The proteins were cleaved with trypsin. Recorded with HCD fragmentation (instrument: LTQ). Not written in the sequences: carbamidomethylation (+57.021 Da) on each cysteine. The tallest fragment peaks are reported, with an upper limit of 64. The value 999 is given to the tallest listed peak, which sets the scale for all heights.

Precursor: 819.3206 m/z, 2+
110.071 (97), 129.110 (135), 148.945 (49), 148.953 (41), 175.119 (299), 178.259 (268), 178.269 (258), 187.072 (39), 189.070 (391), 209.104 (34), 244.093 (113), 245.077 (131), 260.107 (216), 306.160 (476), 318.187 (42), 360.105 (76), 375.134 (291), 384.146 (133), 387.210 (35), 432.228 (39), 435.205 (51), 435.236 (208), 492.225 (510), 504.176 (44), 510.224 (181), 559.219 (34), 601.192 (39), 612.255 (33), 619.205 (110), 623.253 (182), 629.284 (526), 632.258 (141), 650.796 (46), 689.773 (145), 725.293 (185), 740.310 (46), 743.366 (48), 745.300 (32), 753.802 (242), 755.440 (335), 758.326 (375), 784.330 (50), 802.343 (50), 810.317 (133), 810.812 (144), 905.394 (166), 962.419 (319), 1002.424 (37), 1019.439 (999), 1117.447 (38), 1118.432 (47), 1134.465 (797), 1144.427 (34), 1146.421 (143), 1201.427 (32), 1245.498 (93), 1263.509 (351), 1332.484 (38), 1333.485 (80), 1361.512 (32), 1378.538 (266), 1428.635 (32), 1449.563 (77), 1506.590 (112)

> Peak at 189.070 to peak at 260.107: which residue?
Spacing 71.037 -> alanine (A), residue mass 71.037.

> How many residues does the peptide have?
15 residues.

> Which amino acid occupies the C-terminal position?
The residue is arginine (R).

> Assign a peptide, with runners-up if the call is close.
1) MGADEDGGFEHGEMR: 0.99

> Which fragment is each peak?
110.071 (imm H) | 175.119 (y1) | 187.072 (internal AD) | 189.070 (b2) | 244.093 (internal GAD) | 245.077 (internal DE) | 260.107 (b3) | 306.160 (y2) | 360.105 (internal DED) | 375.134 (b4) | 435.205 (y3) | 492.225 (y4) | 504.176 (b5) | 510.224 (y9++) | 559.219 (y10-NH3++) | 601.192 (b6-H2O) | 612.255 (y5-NH3) | 619.205 (b6) | 623.253 (y11-H2O++) | 629.284 (y5) | 632.258 (y11++) | 689.773 (y12++) | 725.293 (y13++) | 740.310 (y6-H2O) | 753.802 (y14++) | 758.326 (y6) | 810.317 (precursor-H2O++) | 810.812 (precursor-NH3++) | 905.394 (y7) | 962.419 (y8) | 1019.439 (y9) | 1117.447 (y10-NH3) | 1134.465 (y10) | 1146.421 (b11) | 1245.498 (y11-H2O) | 1263.509 (y11) | 1332.484 (b13) | 1361.512 (y12-NH3) | 1378.538 (y12) | 1449.563 (y13) | 1506.590 (y14)

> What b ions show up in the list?
b2, b3, b4, b5, b6, b11 and b13.